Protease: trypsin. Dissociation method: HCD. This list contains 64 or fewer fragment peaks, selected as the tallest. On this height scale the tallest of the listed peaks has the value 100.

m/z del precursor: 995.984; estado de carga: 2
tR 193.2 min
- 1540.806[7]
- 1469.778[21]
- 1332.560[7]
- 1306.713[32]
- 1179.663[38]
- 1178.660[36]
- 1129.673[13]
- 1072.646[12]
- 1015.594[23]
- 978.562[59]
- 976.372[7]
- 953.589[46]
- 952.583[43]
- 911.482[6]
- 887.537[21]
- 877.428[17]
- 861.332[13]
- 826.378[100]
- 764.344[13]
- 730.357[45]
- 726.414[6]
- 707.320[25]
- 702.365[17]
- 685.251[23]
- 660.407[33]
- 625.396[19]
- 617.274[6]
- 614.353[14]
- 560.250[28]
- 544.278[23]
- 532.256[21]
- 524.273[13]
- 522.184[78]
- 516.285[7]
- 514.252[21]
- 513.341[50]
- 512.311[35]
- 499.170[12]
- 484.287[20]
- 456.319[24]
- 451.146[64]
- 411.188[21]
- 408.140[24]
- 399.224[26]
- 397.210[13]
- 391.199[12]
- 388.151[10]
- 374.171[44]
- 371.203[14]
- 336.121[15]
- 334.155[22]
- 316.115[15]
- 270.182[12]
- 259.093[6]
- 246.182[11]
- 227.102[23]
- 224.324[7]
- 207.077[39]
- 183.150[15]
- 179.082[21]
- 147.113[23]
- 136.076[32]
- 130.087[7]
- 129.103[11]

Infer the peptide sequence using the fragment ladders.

Precursor m/z 995.984 at 2+ works out to 1989.953 Da neutral mass.

y ions read from the C-terminal end; the starting point is water plus a proton (19.018):
y1 147.113: +128.095 = K
y2 246.182: +99.069 = V
y4 456.319: +210.137 = a gap consistent with L/I + P
y5 513.341: +57.022 = G
y6 660.407: +147.066 = F
y8 887.537: +227.130 = a gap consistent with A + R, or L/I + N, or Q + V
y9 1015.594: +128.057 = Q
y10 1178.660: +163.066 = Y
y11 1306.713: +128.053 = Q
y12 1469.778: +163.065 = Y
y13 1540.806: +71.028 = A
Interval from the last y ion to the full peptide (MH+): 450.15 = a stretch that the mass alone does not identify

b-ion ladder, read starting at the N-terminus, from a single proton (1.007):
b1 207.077: +206.070 = Y with the terminal +43.01
b2 336.121: +129.044 = E
b3 451.146: +115.025 = D
b4 522.184: +71.038 = A
b5 685.251: +163.067 = Y
b7 976.372: +291.121 = a gap consistent with Q + Y

What the steps support is (+43.01)-YEDAYQYQ{227.130}FG{210.137}VK; they leave the rest open.

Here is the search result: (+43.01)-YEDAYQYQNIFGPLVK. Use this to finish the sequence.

NI weighs 227.127, for the gap of 227.130.
PL weighs 210.137, for the gap of 210.137.
The whole peptide comes to 1989.947 Da, against 1989.953 measured.

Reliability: confident, 99%
Assigned peaks: 129.103 = y1-H2O, 130.087 = y1-NH3, 136.076 = imm Y, 147.113 = y1, 179.082 = a1, 207.077 = b1, 246.182 = y2, 316.115 = internal-EDA, 336.121 = b2, 451.146 = b3, 456.319 = y4, 513.341 = y5, 522.184 = b4, 660.407 = y6, 685.251 = b5, 887.537 = y8, 976.372 = b7, 1015.594 = y9, 1178.660 = y10, 1179.663 = y10 13C, 1306.713 = y11, 1469.778 = y12, 1540.806 = y13